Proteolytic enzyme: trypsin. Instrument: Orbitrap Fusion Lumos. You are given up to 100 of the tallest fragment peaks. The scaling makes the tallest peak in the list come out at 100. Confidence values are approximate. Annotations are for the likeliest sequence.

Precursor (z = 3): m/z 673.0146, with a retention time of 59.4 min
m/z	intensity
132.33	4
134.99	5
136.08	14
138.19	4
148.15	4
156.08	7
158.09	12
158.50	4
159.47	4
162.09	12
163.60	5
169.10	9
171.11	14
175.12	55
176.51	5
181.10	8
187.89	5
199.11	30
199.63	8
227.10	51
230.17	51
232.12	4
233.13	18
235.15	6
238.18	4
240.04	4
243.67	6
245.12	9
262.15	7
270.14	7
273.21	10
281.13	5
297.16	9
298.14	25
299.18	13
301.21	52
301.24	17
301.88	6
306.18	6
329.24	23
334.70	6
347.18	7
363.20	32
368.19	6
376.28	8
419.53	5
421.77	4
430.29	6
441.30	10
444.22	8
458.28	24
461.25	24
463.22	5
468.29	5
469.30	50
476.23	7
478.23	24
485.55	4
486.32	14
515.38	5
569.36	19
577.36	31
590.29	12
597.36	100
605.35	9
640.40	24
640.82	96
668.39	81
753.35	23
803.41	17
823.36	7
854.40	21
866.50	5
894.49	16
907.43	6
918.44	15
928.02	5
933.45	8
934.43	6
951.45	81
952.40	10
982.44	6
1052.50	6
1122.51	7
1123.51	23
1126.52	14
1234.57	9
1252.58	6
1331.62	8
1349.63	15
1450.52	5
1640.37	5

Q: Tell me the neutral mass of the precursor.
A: M = (m/z − 1.00728) × 3 = 2016.022 Da.

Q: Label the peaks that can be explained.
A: 175.12 -> y1+ +R, 461.25 -> y4+ +TGQ, 590.29 -> y5+ +E, 753.35 -> y6+ +Y, 854.40 -> y7+ +T, 951.45 -> y8+ +P, 476.23 -> y8++, 1052.50 -> y9+ +T, 1252.58 -> y11+ +EA, 1349.63 -> y12+ +P, 301.21 -> b1+ +[TMT6plex]-A, 469.30 -> b3+ +PA, 597.36 -> b4+ +Q, 668.39 -> b5+ +A, 894.49 -> b7+ +PE, 158.09 -> y1-NH3+, 444.22 -> y4-NH3+, 933.45 -> y8-H2O+, 934.43 -> y8-NH3+, 1234.57 -> y11-H2O+, 1331.62 -> y12-H2O+, 273.21 -> a1+, 441.30 -> a3+, 569.36 -> a4+, 640.40 -> a5+, 866.50 -> a7+, 169.10 -> internal-PA, 171.11 -> internal-TP-CO, 181.10 -> internal-TP-H2O, 199.11 -> internal-TP, 227.10 -> internal-PE, 270.14 -> internal-ATP, 297.16 -> internal-PAQ, 298.14 -> internal-APE, 368.19 -> internal-PAQA, 463.22 -> internal-TPTY, 136.08 -> Y immonium, 230.17 -> whole tag

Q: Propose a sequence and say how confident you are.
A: [TMT6plex]-APAQAPEATPTYETGQR, very strong
Further peaks fit a co-eluting peptide: [TMT6plex]-VEFM[Oxidation]DDTSR (2+, m/z 672.82): 262.15 -> y2+, 363.20 -> y3+, 458.28 -> b2+, 478.23 -> y4+, 605.35 -> b3+, 982.44 -> b6+